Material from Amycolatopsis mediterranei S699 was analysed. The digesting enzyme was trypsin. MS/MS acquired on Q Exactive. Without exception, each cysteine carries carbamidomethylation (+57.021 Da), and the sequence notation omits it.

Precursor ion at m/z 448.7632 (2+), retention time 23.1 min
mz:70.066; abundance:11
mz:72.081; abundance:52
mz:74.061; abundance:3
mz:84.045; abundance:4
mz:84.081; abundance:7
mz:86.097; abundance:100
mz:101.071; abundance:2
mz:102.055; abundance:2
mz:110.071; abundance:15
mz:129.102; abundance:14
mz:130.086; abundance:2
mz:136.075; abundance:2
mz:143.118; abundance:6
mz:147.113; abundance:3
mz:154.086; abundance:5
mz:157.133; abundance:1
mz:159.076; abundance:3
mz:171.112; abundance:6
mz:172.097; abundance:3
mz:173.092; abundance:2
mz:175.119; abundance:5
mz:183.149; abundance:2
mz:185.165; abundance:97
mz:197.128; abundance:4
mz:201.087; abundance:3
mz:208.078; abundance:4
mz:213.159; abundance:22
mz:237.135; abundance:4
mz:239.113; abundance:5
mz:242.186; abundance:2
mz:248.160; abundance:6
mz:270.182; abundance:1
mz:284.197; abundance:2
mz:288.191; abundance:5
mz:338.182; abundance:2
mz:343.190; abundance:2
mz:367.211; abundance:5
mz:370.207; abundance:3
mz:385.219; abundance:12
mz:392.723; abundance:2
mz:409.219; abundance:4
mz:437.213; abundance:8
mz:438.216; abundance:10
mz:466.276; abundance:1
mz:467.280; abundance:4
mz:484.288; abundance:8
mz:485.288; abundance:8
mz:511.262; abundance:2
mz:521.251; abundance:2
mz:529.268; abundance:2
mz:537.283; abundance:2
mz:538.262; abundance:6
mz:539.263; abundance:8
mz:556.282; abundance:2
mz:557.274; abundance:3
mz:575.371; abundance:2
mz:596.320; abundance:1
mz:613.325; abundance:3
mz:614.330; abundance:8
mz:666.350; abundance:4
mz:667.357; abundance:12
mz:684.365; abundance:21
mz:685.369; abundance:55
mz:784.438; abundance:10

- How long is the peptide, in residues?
  It contains 8 residues.

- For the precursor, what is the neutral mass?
  (m/z − 1.00728) × 2 = 895.512 Da.

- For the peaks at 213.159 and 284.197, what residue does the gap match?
  The separation is 71.038, consistent with alanine (A) at residue mass 71.037.

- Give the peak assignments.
  86.097 [imm(L/I)], 185.165 [a2], 72.081 [imm(V)], 213.159 [b2], 684.365 [y6], 110.071 [imm(H)], 129.102 [y1-H2O], 385.219 [y3], 484.288 [y4], 437.213 [internal AEVH], 84.081 [imm(K-NH3)], 143.118 [internal VA-CO], 248.160 [y2], 171.112 [internal VA], 367.211 [y3-H2O], 239.113 [internal HT], 666.350 [y6-H2O], 237.135 [internal VH], 84.045 [imm(E-H2O)], 147.113 [y1], 201.087 [internal AE], 613.325 [y5], 74.061 [imm(T)], 173.092 [internal AE-CO], 102.055 [imm(E)], 130.086 [y1-NH3], 284.197 [b3], 338.182 [internal VHT], 466.276 [y4-H2O]

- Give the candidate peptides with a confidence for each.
  LVAEVHTK
Probability correct: 99%

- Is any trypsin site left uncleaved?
  None present.

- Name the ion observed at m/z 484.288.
  m/z 484.288 = y4; the last 4 residues (VHTK), charge 1+.

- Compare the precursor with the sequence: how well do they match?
  The calculated value is m/z 448.7636, and the resulting error is -1.0 ppm.

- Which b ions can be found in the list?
  b2 and b3.